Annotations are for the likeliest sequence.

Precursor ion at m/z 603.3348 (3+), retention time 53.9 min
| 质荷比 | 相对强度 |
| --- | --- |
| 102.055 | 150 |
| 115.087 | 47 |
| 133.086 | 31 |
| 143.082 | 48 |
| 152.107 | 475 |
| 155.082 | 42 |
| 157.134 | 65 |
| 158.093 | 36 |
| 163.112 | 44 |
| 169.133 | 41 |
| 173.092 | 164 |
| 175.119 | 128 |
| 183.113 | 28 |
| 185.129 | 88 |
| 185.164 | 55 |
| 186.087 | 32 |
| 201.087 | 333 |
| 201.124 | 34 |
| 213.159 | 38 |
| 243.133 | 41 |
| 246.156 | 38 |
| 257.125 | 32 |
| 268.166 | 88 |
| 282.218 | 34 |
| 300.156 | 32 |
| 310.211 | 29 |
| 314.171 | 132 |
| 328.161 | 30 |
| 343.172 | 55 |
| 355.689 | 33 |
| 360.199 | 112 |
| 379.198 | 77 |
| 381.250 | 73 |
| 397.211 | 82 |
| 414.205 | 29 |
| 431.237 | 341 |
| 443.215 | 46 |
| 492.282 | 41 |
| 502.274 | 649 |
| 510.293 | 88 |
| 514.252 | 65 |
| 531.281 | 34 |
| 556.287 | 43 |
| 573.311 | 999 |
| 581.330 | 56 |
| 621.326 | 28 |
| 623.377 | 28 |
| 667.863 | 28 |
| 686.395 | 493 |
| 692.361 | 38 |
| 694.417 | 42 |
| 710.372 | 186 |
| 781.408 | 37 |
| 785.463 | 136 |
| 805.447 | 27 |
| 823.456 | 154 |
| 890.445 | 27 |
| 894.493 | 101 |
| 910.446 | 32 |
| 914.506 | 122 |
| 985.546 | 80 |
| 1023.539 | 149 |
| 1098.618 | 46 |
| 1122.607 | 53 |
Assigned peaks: 102.055 (imm E), 115.087 (internal AA-CO), 143.082 (internal AA), 157.134 (internal LA-CO), 158.093 (y1-NH3), 173.092 (a2), 175.119 (y1), 185.129 (internal LA), 185.164 (internal VL-CO), 186.087 (internal AN), 201.087 (b2), 213.159 (internal VL), 243.133 (internal EL), 246.156 (y2), 257.125 (internal AAN), 268.166 (internal AK(cr)), 282.218 (internal K(cr)L-CO), 300.156 (internal AEV), 310.211 (internal K(cr)L), 314.171 (b3), 328.161 (internal AAAN), 343.172 (y3-NH3), 355.689 (b6²⁺), 360.199 (y3), 379.198 (internal EAK(cr)-H2O), 381.250 (internal AK(cr)L), 397.211 (internal EAK(cr)), 414.205 (y4-NH3), 431.237 (y4), 443.215 (b4), 502.274 (y5), 510.293 (internal LEAK(cr)), 514.252 (b5), 556.287 (y6-NH3), 573.311 (y6), 686.395 (y7), 692.361 (b6-H2O), 710.372 (b6), 785.463 (y8), 805.447 (b7-H2O), 823.456 (b7), 894.493 (b8), 914.506 (y9), 985.546 (y10), 1023.539 (b9), 1098.618 (y11), 1122.607 (b10)
Peptide matches:
  AELEAK(cr)LAEVLAAANAR, probability 0.99
Explained intensity: 85%; Bond coverage: 15 of 16; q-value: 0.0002; Protein match: Large ribosomal subunit protein bL9 (rplI, P0A7R3); Protein positions: 52-68; Protein's organism: Escherichia coli; Observed mass: 1806.983 Da; Order not fixed by the main ion series: A1-E2

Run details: The analysed material came from Escherichia coli. The sample: material: whole-cell protein; genotype: wild type; extract: crotonyl-lysine peptide enrichment. The protease here was trypsin. Instrument: Q Exactive (fragmentation by HCD).